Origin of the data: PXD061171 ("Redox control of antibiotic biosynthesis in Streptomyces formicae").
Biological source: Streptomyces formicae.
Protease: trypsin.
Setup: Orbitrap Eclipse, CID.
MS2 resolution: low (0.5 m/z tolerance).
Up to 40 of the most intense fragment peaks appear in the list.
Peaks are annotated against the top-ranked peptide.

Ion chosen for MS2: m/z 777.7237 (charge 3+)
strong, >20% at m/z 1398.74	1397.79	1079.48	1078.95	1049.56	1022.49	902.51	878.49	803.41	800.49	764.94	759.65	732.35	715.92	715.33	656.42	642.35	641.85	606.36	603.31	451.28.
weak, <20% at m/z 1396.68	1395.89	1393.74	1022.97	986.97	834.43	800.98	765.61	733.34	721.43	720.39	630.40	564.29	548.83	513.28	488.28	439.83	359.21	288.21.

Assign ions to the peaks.
| m/z | ion |
|---|---|
| 288.21 | y2+ |
| 359.21 | y3+ |
| 488.28 | y4+ |
| 603.31 | y5+ |
| 732.35 | y6+ |
| 803.41 | y7+ |
| 902.51 | y8+ |
| 1049.56 | y9+ |
| 878.49 | b5+ |
| 439.83 | b5++ |
| 513.28 | b6++ |
| 548.83 | b7++ |
| 606.36 | b8++ |
| 641.85 | b9++ |
| 715.33 | b10++ |
| 764.94 | b11++ |
| 800.49 | b12++ |
| 986.97 | b15++ |
| 1022.49 | b16++ |
| 1078.95 | b17++ |
| 733.34 | y6+ M+1 |

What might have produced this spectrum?
[TMTpro]-QTSWAFADAFVAEDEALR
ID confidence: near certain, 99%
Not ruled out: nothing close

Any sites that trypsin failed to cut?
No missed sites.

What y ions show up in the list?
y2, y3, y4, y5, y6, y7, y8 and y9.